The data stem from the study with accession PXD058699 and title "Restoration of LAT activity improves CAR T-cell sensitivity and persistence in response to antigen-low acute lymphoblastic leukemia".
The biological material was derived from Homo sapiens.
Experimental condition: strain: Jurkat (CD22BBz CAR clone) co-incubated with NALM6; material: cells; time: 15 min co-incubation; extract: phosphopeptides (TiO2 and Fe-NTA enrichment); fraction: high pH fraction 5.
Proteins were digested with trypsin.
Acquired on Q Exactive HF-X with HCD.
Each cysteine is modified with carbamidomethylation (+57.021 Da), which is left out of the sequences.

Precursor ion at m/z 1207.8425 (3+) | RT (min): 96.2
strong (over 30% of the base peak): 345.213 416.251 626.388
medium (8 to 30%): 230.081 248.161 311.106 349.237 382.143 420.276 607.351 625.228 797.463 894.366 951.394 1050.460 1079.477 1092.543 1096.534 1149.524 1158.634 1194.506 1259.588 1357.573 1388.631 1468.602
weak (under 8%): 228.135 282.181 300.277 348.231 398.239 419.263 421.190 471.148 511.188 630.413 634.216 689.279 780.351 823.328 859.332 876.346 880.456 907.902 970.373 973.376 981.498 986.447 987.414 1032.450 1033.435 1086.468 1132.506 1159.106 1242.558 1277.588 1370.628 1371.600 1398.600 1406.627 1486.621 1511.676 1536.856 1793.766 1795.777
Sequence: YM[Oxidation]AENPTAGVVQEEEEDNLEYDS[Phospho]DGNPIAPTK (almost certain)
PTMs: oxidation on M2 and phosphorylation on S23; Molecular formula: C149H226N37O64PS; Precursor error: +0.9 ppm; Intensity explained: 72%; Precursor neutral mass: 3620.506 Da; Order not shown by the fragments: Y1-M2, P6-T7, D17-L19, S23-N26, P27-I28, T31-K32
What each peak is: 228.135 is int VQ | 248.161 is y2 | 282.181 is int PIA | 311.106 is b2 | 345.213 is y3 | 382.143 is b3 | 398.239 is y4-H2O | 416.251 is y4 | 511.188 is b4 | 625.228 is b5 | 626.388 is y6 | 823.328 is b7 | 876.346 is b8-H2O | 894.366 is b8 | 951.394 is b9 | 981.498 is y10-H3PO4 | 1032.450 is b10-H2O | 1033.435 is b10-NH3 | 1050.460 is b10 | 1079.477 is y10 | 1096.534 is y11-H3PO4 | 1132.506 is b11-NH3 | 1149.524 is b11 | 1194.506 is y11 | 1259.588 is b12-H2O | 1277.588 is b12 | 1357.573 is y12 | 1388.631 is b13-H2O | 1406.627 is b13 | 1468.602 is y13-H2O | 1486.621 is y13 | 1793.766 is b16